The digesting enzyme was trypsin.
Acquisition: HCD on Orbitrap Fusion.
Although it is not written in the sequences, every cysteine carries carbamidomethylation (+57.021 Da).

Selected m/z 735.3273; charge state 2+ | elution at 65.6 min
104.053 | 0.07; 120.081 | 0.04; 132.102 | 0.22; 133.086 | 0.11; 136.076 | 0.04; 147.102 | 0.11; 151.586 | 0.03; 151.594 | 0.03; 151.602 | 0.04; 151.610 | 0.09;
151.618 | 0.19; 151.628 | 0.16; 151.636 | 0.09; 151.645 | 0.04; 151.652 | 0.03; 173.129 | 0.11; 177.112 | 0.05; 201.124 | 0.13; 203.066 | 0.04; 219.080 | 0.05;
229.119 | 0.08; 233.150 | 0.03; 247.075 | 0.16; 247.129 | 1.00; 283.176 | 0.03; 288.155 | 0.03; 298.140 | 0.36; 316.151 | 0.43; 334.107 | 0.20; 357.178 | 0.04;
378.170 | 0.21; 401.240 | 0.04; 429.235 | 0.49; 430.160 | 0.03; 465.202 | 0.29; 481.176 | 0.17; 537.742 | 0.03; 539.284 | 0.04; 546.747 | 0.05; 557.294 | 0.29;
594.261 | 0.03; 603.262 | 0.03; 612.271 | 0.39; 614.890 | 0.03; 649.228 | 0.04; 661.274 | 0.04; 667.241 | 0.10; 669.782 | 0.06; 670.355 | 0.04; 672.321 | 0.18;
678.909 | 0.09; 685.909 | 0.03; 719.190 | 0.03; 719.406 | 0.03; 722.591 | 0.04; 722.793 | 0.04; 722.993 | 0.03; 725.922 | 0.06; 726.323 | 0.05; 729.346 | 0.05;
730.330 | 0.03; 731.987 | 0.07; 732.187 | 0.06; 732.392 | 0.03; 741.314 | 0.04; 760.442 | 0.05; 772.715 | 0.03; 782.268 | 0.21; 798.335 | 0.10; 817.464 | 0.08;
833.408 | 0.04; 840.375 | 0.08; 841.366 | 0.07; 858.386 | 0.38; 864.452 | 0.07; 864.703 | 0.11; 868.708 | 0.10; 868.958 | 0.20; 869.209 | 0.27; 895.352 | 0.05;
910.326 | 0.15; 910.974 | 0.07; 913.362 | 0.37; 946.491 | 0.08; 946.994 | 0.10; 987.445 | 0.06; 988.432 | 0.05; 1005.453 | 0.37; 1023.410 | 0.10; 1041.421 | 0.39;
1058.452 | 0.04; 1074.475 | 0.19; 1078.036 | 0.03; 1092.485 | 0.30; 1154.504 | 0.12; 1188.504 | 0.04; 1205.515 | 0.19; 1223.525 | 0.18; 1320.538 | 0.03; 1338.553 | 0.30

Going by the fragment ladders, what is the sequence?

Precursor m/z = 735.3273, charge = 2+, neutral mass = 1468.640 Da.

With water plus a proton (19.018) as the starting point, the y ladder from the C-terminus reads:
y1 132.102: +113.084 = L/I
y2 247.129: +115.027 = D
y3 378.170: +131.041 = M
y4 465.202: +87.032 = S
y5 612.271: +147.069 = F
y6 741.314: +129.043 = E
y7 798.335: +57.021 = G
y8 913.362: +115.027 = D
y9 1041.421: +128.059 = Q
y10 1154.504: +113.083 = L/I
Remainder from the last y ion to MH+: 315.14 = an unresolved gap

Take a proton (1.007) as the start and read the b series from the N-terminus:
b2 203.066: +202.059 = tentatively A + M, or D + S, order unknown
b3 316.151: +113.085 = L/I
b4 429.235: +113.084 = L/I
b5 557.294: +128.059 = Q
b6 672.321: +115.027 = D
b7 729.346: +57.025 = G
b8 858.386: +129.040 = E
b9 1005.453: +147.067 = F
b10 1092.485: +87.032 = S
b11 1223.525: +131.040 = M
b12 1338.553: +115.028 = D
(MH+ - H2O) less the final b ion: 113.08 = L/I

These singly charged ions give only part of the sequence: [202.059]LLQDGEFSMDL. L stands for leucine or isoleucine, which have the same mass.

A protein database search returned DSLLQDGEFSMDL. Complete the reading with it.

202.059 = DS (calculated 202.059)
Peptide mass: 1468.639 Da (calculated).

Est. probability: 0.99
Annotation: 132.102 = y1, 247.129 = y2, 378.170 = y3, 465.202 = y4, 612.271 = y5, 741.314 = y6, 798.335 = y7, 913.362 = y8, 1041.421 = y9, 1154.504 = y10, 203.066 = b2, 316.151 = b3, 429.235 = b4, 557.294 = b5, 672.321 = b6, 729.346 = b7, 858.386 = b8, 1005.453 = b9, 1092.485 = b10, 1223.525 = b11, 1338.553 = b12, 229.119 = y2-H2O, 594.261 = y5-H2O, 895.352 = y8-H2O, 1023.410 = y9-H2O, 298.140 = b3-H2O, 539.284 = b5-H2O, 840.375 = b8-H2O, 841.366 = b8-NH3, 987.445 = b9-H2O, 988.432 = b9-NH3, 1074.475 = b10-H2O, 1205.515 = b11-H2O, 1320.538 = b12-H2O, 288.155 = a3, 401.240 = a4, 726.323 = parent-H2O++, 173.129 = internal SL-CO, 201.124 = internal SL, 219.080 = internal SM, 247.075 = internal MD, 334.107 = internal SMD, 357.178 = internal LQD, 430.160 = internal QDGE, 481.176 = internal FSMD, 104.053 = imm(M), 120.081 = imm(F)